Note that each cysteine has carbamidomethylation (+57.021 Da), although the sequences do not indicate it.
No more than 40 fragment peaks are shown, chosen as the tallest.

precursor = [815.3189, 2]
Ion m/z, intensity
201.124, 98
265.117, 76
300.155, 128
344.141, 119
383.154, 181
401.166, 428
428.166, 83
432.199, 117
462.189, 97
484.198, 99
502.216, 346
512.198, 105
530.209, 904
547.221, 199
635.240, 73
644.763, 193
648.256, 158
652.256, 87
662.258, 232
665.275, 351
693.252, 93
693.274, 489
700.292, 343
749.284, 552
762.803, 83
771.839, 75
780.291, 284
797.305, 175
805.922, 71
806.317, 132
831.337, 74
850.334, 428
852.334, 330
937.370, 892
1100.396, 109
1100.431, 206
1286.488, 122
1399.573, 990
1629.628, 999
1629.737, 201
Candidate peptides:
1. DDLGEYSTSDDCPR [secure, 99%]
Calculated mass: 1628.6260 Da | Precursor mass error: -1.7 ppm | Matched intensity: 80% | Protein match: Chromatin structure-remodeling complex subunit RSC1 (RSC1, P53236) | Residues: 558-571 | Precursor neutral mass: 1628.623 Da
Explained peaks: {"1629.628": "parent+", "1399.573": "y12+", "530.209": "b5+", "937.370": "y8+", "749.284": "y6+", "693.274": "b6+", "401.166": "b4+", "850.334": "y7+", "665.275": "a6+", "502.216": "a5+", "700.292": "y12++", "780.291": "b7+", "662.258": "y5+", "1100.431": "y9+", "547.221": "y4+", "383.154": "b4-H2O+", "806.317": "parent-H2O++", "300.155": "internal LGE", "1286.488": "y11+", "344.141": "b3+", "432.199": "y3+", "512.198": "b5-H2O+", "635.240": "y11-NH3++"}

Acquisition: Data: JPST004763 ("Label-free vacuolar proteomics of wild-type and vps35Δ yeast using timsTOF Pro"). The biological material was derived from Saccharomyces cerevisiae. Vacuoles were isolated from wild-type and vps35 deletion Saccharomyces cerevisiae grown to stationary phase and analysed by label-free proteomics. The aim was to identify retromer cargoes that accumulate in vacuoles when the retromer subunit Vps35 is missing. Sample conditions: strain: BY4741; material: isolated vacuoles; genotype: vps35 deletion; time: stationary phase. Proteins were digested with trypsin. The mass spectrometer used for acquisition was timsTOF Pro.